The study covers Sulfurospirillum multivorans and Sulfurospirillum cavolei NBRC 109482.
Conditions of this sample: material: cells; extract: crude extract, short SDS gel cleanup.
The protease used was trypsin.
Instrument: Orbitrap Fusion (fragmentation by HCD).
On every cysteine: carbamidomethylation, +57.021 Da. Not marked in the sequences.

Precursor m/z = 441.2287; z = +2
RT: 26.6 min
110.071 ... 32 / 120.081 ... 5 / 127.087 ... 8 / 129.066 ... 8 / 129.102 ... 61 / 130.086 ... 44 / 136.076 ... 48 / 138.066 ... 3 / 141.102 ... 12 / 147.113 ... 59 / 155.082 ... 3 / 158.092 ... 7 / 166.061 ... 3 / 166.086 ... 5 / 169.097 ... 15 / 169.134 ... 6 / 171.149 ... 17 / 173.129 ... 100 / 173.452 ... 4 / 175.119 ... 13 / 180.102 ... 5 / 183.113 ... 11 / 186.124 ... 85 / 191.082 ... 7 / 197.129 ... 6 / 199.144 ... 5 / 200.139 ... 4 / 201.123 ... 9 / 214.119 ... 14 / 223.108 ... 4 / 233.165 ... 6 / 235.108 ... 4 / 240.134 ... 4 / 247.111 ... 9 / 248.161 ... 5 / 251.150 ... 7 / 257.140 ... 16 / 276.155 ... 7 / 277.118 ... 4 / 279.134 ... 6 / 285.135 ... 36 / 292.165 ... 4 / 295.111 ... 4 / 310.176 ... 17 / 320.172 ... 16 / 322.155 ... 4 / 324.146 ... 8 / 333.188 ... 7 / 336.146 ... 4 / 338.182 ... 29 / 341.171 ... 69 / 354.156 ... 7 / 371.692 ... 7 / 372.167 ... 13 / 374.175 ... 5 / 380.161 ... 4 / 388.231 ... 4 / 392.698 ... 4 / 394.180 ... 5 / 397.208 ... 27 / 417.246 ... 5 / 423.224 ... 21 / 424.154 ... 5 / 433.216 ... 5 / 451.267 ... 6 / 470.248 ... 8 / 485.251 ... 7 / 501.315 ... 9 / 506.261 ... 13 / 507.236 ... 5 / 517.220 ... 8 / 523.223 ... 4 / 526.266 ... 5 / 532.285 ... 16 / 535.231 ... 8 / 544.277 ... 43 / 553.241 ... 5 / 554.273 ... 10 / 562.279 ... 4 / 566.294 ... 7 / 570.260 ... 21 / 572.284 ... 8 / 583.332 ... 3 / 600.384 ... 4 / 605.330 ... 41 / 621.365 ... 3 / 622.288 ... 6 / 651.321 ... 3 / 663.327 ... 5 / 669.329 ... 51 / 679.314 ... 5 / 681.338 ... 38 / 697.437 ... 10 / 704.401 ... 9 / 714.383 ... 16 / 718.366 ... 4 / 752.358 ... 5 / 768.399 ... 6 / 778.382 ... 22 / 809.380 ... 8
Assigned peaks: {"y1": 147.113, "y2": 310.176, "y3": 397.208, "y4": 544.277, "y5": 681.338, "y5++": 341.171, "b2": 201.123, "b3": 338.182, "b4": 485.251, "b5": 572.284, "y1-H2O": 129.102, "y1-NH3": 130.086, "y2-H2O": 292.165, "y4-H2O": 526.266, "y5-H2O": 663.327, "b2-H2O": 183.113, "b3-H2O": 320.172, "b5-H2O": 554.273, "a2": 173.129, "int. FS": 235.108, "int. LH": 251.150, "int. HF-CO": 257.140, "int. HF": 285.135, "int. HFS-H2O": 354.156, "int. HFS": 372.167, "int. HFSY": 535.231, "immonium H": 110.071, "immonium F": 120.081, "immonium Y": 136.076}
Peptide call: SLHFSYK
Conf.: secure, 99%
Modifications: none
Formula: C42H60N10O11
Share of listed intensity explained: 53%
Backbone bonds with an ion: 5 of 6
Protein: GTPase Der (der, A0AA86E0G0)
Organism: Sulfurospirillum multivorans
Measured neutral mass: 880.443 Da
Residues whose order the peaks leave open: S1-L2